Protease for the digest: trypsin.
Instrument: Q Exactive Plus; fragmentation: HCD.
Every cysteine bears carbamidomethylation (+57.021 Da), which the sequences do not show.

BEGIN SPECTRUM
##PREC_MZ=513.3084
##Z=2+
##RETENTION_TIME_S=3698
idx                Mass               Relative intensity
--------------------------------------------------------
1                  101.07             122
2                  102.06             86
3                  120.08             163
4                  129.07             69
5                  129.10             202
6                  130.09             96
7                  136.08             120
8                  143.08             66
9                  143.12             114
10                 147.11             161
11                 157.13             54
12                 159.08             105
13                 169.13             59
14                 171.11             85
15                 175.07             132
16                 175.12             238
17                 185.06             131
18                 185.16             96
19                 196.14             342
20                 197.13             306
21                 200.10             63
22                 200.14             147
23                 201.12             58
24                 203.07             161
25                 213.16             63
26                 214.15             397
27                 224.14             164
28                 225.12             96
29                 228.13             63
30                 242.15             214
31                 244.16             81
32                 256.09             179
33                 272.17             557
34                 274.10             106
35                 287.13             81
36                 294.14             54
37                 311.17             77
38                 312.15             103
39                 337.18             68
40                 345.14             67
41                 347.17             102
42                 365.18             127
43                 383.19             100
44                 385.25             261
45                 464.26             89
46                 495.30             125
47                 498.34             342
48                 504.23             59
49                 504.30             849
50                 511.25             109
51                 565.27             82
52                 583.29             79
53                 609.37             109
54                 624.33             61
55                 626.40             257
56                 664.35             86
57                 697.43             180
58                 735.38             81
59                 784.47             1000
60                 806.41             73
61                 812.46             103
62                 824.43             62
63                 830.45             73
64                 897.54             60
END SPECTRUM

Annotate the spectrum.
a1 = 101.07 | internal SA = 159.08 | y1 = 175.12 | internal AQ = 200.10 | internal LS = 201.12 | a2 = 214.15 | b2-H2O = 224.14 | b2-NH3 = 225.12 | b2 = 242.15 | y2 = 272.17 | internal SAQ = 287.13 | b3-H2O = 311.17 | b3-NH3 = 312.15 | b4-NH3 = 383.19 | y3 = 385.25 | y4 = 498.34 | precursor-H2O++ = 504.30 | b5-NH3 = 511.25 | y5-NH3 = 609.37 | b6-NH3 = 624.33 | y5 = 626.40 | y6 = 697.43 | y7 = 784.47

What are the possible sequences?
1. QLSAQLIPR (confidence 99%)

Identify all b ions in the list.
b2.

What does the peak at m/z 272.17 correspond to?
The ion observed at m/z 272.17 is y2. It represents the last 2 residues (PR), charge 1+.

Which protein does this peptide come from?
Apoptosis inhibitor 5 (Mp_6g20990, A0AAF6BUC7), residues 49 to 57 (other genes whose proteins hold it: 1).